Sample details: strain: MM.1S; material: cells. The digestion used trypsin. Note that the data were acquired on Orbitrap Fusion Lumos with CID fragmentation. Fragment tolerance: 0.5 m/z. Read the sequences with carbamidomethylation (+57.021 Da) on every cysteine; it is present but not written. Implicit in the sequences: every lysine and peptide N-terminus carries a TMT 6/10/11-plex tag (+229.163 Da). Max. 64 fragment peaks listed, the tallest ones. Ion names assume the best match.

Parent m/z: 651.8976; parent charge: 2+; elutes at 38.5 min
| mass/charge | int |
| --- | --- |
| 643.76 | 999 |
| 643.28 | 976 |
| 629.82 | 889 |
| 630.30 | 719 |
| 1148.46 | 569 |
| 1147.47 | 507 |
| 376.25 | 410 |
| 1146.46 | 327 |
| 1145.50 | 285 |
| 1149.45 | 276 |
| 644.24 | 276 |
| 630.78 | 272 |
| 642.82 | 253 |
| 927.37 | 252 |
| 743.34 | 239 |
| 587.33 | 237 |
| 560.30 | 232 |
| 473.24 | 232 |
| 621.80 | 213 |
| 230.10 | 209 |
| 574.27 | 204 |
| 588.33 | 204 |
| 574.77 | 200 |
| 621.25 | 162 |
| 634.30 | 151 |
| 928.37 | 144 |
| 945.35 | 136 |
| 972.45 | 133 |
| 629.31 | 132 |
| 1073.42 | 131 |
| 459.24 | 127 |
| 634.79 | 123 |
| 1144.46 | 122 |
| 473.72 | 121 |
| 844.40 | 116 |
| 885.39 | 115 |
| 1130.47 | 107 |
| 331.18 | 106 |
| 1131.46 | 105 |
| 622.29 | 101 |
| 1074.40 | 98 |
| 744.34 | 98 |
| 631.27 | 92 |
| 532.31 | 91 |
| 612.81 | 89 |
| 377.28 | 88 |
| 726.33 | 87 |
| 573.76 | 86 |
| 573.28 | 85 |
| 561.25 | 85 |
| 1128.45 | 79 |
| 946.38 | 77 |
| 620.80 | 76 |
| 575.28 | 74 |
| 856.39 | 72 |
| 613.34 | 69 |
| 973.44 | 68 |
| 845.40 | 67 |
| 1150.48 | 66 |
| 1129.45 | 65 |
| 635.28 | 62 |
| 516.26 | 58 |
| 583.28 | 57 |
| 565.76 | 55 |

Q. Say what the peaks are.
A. 331.18 is b1, 376.25 is y1, 377.28 is y1 iso1, 459.24 is b2, 532.31 is y2 or a3, 560.30 is b3, 561.25 is b3 iso1, 629.31 is y3-NH3 or a4, 643.28 is precursor-H2O++, 643.76 is precursor-NH3++, 726.33 is y4-NH3, 743.34 is y4, 744.34 is y4 iso1, 844.40 is y5, 845.40 is y5 iso1, 927.37 is b6, 928.37 is b6 iso1, 972.45 is y6, 973.44 is y6 iso1

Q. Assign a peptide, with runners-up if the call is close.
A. TQTPNRK
Probability correct: 0.95

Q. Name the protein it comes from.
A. Poly [ADP-ribose] polymerase 1 (PARP1, P09874, Homo sapiens), residues 325 to 331 (shared; other genes: 2).

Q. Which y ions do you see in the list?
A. y1, y4, y5 and y6.

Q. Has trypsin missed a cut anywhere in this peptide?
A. After R6; 1 in total.